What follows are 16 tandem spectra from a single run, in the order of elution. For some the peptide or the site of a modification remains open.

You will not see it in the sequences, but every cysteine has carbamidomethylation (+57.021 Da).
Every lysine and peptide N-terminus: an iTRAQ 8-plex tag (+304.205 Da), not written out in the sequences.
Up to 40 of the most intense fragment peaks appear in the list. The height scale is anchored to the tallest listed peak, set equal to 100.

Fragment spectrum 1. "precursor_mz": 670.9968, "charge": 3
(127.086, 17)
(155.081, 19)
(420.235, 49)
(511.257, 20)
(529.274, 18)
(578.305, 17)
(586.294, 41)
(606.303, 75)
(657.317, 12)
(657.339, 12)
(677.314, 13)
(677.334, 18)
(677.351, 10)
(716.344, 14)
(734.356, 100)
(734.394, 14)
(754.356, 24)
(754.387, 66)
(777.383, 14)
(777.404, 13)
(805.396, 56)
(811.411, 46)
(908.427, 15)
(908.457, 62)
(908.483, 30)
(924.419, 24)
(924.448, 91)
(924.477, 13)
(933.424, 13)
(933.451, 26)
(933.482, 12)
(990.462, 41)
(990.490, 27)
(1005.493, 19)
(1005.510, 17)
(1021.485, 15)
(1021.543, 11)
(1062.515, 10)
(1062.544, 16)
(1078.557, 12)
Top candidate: no peptide assigned

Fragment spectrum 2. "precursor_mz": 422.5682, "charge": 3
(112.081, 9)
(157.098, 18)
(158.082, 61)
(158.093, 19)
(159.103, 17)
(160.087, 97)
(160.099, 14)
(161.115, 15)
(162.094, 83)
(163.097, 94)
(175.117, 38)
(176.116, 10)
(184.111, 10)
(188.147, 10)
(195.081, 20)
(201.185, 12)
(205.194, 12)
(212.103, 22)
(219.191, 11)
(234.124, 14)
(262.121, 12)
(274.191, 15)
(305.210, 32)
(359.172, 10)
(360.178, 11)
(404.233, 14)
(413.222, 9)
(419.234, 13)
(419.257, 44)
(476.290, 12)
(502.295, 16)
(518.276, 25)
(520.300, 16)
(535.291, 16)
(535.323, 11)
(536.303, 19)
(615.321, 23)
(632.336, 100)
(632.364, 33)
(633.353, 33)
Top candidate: NTNPNFVR
Est. probability: 0.85
Error: -0.3 ppm | Cleavages seen: 6 of 7
Peak identities:
(112.081, 9) n/a
(157.098, 18) n/a
(158.082, 61) n/a
(158.093, 19) y1-17
(159.103, 17) n/a
(160.087, 97) n/a
(160.099, 14) n/a
(161.115, 15) n/a
(162.094, 83) n/a
(163.097, 94) n/a
(175.117, 38) y1
(176.116, 10) n/a
(184.111, 10) n/a
(188.147, 10) n/a
(195.081, 20) n/a
(201.185, 12) n/a
(205.194, 12) n/a
(212.103, 22) n/a
(219.191, 11) n/a
(234.124, 14) n/a
(262.121, 12) n/a
(274.191, 15) y2
(305.210, 32) intact tag
(359.172, 10) internal PNF
(360.178, 11) n/a
(404.233, 14) y3-17
(413.222, 9) n/a
(419.234, 13) n/a
(419.257, 44) b1
(476.290, 12) n/a
(502.295, 16) b2-18
(518.276, 25) y4-17
(520.300, 16) b2
(535.291, 16) y4
(535.323, 11) n/a
(536.303, 19) n/a
(615.321, 23) y5-17
(632.336, 100) n/a
(632.364, 33) y5
(633.353, 33) parent^2+

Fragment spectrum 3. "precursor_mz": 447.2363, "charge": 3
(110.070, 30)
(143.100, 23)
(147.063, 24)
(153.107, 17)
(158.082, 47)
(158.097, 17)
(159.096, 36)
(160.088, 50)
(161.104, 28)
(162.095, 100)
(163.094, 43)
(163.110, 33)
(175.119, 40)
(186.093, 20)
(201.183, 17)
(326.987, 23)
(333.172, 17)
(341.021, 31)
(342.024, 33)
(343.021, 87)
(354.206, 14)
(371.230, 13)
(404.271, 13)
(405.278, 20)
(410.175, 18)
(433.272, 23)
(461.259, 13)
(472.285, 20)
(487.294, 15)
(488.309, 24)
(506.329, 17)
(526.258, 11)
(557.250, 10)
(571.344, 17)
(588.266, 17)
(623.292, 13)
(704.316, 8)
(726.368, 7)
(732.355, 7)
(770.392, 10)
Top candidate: unknown

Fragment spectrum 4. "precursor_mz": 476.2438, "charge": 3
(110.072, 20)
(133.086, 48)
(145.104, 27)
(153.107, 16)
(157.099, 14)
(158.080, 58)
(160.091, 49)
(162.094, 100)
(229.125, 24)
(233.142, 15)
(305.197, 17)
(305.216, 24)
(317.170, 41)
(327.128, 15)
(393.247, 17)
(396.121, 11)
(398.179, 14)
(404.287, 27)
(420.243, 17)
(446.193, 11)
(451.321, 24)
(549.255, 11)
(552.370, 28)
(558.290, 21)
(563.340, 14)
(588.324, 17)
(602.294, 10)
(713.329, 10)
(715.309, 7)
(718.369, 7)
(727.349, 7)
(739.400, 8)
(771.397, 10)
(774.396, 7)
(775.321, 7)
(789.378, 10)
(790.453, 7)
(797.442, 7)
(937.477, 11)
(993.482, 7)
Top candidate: no peptide assigned

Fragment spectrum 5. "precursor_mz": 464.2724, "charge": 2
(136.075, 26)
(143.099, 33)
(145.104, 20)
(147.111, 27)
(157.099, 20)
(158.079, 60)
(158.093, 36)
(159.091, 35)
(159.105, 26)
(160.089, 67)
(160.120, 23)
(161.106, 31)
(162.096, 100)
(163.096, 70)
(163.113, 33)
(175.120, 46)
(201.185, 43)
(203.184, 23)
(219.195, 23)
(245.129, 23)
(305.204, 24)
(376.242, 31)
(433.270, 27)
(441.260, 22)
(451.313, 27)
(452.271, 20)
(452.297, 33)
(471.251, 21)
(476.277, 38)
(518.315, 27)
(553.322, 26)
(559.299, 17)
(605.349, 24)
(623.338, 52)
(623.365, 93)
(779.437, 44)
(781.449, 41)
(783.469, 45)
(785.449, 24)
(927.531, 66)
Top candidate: no peptide assigned

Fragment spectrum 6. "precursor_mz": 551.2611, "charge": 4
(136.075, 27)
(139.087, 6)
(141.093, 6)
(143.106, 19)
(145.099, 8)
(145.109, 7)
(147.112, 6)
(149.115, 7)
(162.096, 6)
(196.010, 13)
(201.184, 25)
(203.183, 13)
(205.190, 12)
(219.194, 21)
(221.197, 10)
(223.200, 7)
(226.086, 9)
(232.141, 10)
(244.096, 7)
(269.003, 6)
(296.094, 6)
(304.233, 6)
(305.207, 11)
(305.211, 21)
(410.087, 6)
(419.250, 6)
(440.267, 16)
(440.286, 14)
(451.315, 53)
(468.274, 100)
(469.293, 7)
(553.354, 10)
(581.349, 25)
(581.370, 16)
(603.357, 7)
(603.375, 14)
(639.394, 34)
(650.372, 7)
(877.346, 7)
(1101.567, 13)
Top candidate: unidentified

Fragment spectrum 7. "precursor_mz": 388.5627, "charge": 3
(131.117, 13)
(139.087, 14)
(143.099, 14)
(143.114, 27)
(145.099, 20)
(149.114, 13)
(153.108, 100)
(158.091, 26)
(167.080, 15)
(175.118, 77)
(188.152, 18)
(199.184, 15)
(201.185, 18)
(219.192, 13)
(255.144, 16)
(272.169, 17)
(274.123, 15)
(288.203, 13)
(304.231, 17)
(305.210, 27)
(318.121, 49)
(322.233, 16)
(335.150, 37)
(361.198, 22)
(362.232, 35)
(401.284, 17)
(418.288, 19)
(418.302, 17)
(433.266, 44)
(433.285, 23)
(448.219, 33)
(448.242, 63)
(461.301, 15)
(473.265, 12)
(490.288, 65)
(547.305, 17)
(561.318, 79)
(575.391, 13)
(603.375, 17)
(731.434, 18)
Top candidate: QGLLLCR
Est. probability: 0.90
Error: -11.7 ppm | Cleavages seen: 6 of 6 | Species: Felis catus
Peak identities:
(131.117, 13) n/a
(139.087, 14) n/a
(143.099, 14) n/a
(143.114, 27) n/a
(145.099, 20) n/a
(149.114, 13) n/a
(153.108, 100) n/a
(158.091, 26) y1-17
(167.080, 15) n/a
(175.118, 77) y1
(188.152, 18) n/a
(199.184, 15) n/a
(201.185, 18) n/a
(219.192, 13) n/a
(255.144, 16) n/a
(272.169, 17) n/a
(274.123, 15) internal LC
(288.203, 13) n/a
(304.231, 17) n/a
(305.210, 27) intact tag
(318.121, 49) y2-17
(322.233, 16) n/a
(335.150, 37) y2
(361.198, 22) n/a
(362.232, 35) n/a
(401.284, 17) n/a
(418.288, 19) n/a
(418.302, 17) n/a
(433.266, 44) b1
(433.285, 23) n/a
(448.219, 33) n/a
(448.242, 63) y3
(461.301, 15) n/a
(473.265, 12) b2-17
(490.288, 65) b2
(547.305, 17) n/a
(561.318, 79) y4
(575.391, 13) a3
(603.375, 17) b3
(731.434, 18) y6

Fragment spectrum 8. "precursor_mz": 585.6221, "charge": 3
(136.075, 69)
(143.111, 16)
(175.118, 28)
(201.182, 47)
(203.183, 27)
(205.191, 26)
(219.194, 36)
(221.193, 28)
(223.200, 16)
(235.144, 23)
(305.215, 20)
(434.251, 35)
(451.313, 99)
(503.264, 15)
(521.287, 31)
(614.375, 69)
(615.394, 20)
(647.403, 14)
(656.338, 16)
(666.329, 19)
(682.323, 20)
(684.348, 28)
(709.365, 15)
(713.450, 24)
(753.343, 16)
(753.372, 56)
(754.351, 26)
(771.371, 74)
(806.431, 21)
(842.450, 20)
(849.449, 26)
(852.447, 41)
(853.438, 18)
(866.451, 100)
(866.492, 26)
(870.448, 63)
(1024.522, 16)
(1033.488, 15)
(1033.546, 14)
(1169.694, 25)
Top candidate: no reliable match

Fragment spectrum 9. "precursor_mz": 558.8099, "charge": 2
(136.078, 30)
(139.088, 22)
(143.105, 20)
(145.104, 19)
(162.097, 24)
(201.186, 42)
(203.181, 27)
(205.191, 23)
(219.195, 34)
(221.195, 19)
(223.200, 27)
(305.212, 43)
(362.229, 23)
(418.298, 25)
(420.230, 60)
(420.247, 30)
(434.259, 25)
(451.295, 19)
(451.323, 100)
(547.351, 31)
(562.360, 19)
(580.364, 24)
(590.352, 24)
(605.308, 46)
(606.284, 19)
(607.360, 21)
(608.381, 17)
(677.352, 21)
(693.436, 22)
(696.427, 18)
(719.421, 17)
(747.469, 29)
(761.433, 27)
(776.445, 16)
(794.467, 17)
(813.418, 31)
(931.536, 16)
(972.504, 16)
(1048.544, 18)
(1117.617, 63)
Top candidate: no reliable match

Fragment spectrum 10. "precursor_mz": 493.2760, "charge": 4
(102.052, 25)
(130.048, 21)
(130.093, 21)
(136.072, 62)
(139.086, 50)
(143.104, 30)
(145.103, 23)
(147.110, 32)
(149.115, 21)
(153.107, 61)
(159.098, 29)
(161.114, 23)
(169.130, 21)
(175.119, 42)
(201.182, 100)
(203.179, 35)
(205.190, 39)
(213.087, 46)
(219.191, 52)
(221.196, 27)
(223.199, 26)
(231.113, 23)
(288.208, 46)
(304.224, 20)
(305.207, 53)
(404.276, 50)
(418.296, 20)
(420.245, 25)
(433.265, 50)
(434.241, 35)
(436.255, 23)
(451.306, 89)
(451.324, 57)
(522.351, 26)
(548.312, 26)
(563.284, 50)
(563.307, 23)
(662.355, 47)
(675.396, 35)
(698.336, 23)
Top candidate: QLEVSEPDFVAK
Est. probability: 0.35
Peak identities:
(102.052, 25) n/a
(130.048, 21) n/a
(130.093, 21) n/a
(136.072, 62) n/a
(139.086, 50) n/a
(143.104, 30) n/a
(145.103, 23) n/a
(147.110, 32) n/a
(149.115, 21) n/a
(153.107, 61) n/a
(159.098, 29) n/a
(161.114, 23) n/a
(169.130, 21) n/a
(175.119, 42) n/a
(201.182, 100) n/a
(203.179, 35) n/a
(205.190, 39) n/a
(213.087, 46) n/a
(219.191, 52) n/a
(221.196, 27) n/a
(223.199, 26) n/a
(231.113, 23) n/a
(288.208, 46) n/a
(304.224, 20) n/a
(305.207, 53) n/a
(404.276, 50) n/a
(418.296, 20) n/a
(420.245, 25) n/a
(433.265, 50) b1
(434.241, 35) n/a
(436.255, 23) n/a
(451.306, 89) n/a
(451.324, 57) y1
(522.351, 26) y2
(548.312, 26) n/a
(563.284, 50) n/a
(563.307, 23) n/a
(662.355, 47) n/a
(675.396, 35) b3
(698.336, 23) n/a

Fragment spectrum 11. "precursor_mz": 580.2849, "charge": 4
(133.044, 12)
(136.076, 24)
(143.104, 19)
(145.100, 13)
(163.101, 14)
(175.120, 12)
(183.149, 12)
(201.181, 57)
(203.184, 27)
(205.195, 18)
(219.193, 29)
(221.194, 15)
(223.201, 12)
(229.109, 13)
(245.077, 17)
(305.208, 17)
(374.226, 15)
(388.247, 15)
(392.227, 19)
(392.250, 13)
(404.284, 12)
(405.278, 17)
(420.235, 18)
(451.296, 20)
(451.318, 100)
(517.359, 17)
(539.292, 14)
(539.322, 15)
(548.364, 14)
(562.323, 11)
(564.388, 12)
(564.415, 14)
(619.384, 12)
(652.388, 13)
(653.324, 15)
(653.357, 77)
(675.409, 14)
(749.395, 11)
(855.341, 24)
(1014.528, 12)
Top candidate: SFNPLEDEDDCQIK
Est. probability: 0.30
Peak identities:
(133.044, 12) immonium C(cam)
(136.076, 24) n/a
(143.104, 19) n/a
(145.100, 13) n/a
(163.101, 14) n/a
(175.120, 12) n/a
(183.149, 12) n/a
(201.181, 57) n/a
(203.184, 27) n/a
(205.195, 18) n/a
(219.193, 29) n/a
(221.194, 15) n/a
(223.201, 12) n/a
(229.109, 13) n/a
(245.077, 17) n/a
(305.208, 17) n/a
(374.226, 15) n/a
(388.247, 15) n/a
(392.227, 19) n/a
(392.250, 13) b1
(404.284, 12) n/a
(405.278, 17) n/a
(420.235, 18) n/a
(451.296, 20) n/a
(451.318, 100) y1
(517.359, 17) n/a
(539.292, 14) n/a
(539.322, 15) b2
(548.364, 14) n/a
(562.323, 11) n/a
(564.388, 12) n/a
(564.415, 14) n/a
(619.384, 12) n/a
(652.388, 13) n/a
(653.324, 15) n/a
(653.357, 77) b3
(675.409, 14) n/a
(749.395, 11) n/a
(855.341, 24) n/a
(1014.528, 12) n/a

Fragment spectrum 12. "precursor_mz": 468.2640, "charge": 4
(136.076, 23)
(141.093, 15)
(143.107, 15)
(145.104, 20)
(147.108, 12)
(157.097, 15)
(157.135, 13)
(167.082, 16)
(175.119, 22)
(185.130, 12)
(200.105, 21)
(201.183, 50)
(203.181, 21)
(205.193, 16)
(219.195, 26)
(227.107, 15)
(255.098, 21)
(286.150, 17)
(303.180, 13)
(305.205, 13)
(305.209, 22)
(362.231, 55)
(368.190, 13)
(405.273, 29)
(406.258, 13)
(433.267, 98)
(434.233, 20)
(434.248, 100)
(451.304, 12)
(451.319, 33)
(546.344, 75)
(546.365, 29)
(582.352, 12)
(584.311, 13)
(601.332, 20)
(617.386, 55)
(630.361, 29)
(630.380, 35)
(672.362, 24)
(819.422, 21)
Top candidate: unassigned

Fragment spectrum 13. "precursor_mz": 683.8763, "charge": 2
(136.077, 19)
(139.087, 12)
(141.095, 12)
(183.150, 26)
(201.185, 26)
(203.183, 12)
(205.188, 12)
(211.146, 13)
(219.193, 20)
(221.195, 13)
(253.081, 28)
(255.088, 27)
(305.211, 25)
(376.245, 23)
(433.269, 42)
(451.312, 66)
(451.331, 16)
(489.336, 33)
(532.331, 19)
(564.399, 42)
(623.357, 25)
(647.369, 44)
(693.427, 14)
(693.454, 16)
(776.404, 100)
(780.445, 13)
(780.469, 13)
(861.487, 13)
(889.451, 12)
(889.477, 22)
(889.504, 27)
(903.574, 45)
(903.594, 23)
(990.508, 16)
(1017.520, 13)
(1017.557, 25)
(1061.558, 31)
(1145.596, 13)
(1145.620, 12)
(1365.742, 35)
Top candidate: unknown

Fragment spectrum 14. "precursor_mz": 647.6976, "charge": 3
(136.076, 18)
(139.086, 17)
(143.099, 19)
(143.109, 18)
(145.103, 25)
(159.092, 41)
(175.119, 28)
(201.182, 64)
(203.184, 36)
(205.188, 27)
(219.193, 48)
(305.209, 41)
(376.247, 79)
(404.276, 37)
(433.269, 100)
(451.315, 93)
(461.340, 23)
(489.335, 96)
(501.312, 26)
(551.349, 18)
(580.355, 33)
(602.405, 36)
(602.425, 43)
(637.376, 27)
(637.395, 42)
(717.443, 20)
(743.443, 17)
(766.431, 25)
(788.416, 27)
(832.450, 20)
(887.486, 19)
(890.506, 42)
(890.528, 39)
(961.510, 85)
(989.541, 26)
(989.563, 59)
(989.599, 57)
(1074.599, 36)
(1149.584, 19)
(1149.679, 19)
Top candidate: QPEEVFDVLEK
Est. probability: 0.75
Peak identities:
(136.076, 18) n/a
(139.086, 17) n/a
(143.099, 19) n/a
(143.109, 18) n/a
(145.103, 25) n/a
(159.092, 41) n/a
(175.119, 28) n/a
(201.182, 64) n/a
(203.184, 36) n/a
(205.188, 27) n/a
(219.193, 48) n/a
(305.209, 41) n/a
(376.247, 79) n/a
(404.276, 37) n/a
(433.269, 100) b1
(451.315, 93) y1
(461.340, 23) n/a
(489.335, 96) n/a
(501.312, 26) n/a
(551.349, 18) n/a
(580.355, 33) y2
(602.405, 36) n/a
(602.425, 43) n/a
(637.376, 27) n/a
(637.395, 42) n/a
(717.443, 20) n/a
(743.443, 17) n/a
(766.431, 25) n/a
(788.416, 27) b4
(832.450, 20) n/a
(887.486, 19) b5
(890.506, 42) y5-17
(890.528, 39) n/a
(961.510, 85) n/a
(989.541, 26) n/a
(989.563, 59) n/a
(989.599, 57) n/a
(1074.599, 36) n/a
(1149.584, 19) b7
(1149.679, 19) n/a

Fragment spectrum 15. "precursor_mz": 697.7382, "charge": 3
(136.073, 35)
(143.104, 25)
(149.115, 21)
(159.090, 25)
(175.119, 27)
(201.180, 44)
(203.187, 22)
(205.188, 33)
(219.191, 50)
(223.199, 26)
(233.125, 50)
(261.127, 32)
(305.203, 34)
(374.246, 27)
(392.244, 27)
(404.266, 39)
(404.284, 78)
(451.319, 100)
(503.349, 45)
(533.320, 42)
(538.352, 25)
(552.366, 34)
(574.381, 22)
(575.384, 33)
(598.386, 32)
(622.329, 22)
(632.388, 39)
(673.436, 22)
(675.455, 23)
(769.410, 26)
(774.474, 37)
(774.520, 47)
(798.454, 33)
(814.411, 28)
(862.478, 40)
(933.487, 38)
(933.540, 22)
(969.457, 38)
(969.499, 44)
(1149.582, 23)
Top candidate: VEVTEAFSVNIFK
Est. probability: 0.65
Peak identities:
(136.073, 35) n/a
(143.104, 25) n/a
(149.115, 21) n/a
(159.090, 25) n/a
(175.119, 27) n/a
(201.180, 44) n/a
(203.187, 22) n/a
(205.188, 33) n/a
(219.191, 50) n/a
(223.199, 26) n/a
(233.125, 50) n/a
(261.127, 32) n/a
(305.203, 34) n/a
(374.246, 27) n/a
(392.244, 27) n/a
(404.266, 39) n/a
(404.284, 78) b1
(451.319, 100) y1
(503.349, 45) n/a
(533.320, 42) b2
(538.352, 25) n/a
(552.366, 34) n/a
(574.381, 22) n/a
(575.384, 33) n/a
(598.386, 32) y2
(622.329, 22) n/a
(632.388, 39) b3
(673.436, 22) n/a
(675.455, 23) n/a
(769.410, 26) n/a
(774.474, 37) n/a
(774.520, 47) n/a
(798.454, 33) n/a
(814.411, 28) n/a
(862.478, 40) b5
(933.487, 38) n/a
(933.540, 22) n/a
(969.457, 38) n/a
(969.499, 44) n/a
(1149.582, 23) n/a

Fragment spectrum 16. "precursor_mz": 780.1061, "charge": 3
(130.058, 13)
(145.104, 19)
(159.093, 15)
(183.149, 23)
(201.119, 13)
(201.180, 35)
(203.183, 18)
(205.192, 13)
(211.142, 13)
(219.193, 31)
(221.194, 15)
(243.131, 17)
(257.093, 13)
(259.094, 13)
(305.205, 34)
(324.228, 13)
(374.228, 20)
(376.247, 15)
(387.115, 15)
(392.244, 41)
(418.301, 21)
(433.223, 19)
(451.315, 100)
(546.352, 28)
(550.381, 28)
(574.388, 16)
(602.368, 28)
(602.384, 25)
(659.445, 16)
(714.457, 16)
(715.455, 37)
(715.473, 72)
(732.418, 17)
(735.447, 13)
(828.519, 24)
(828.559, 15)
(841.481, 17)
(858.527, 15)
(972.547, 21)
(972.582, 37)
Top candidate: no reliable match

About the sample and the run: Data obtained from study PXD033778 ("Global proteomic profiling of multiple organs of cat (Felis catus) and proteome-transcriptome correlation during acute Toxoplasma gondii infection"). The sample was sourced from Felis catus. Experimental condition: time: 7 days post-infection. Proteins were digested with trypsin. Tandem mass spectra were obtained on TripleTOF 5600.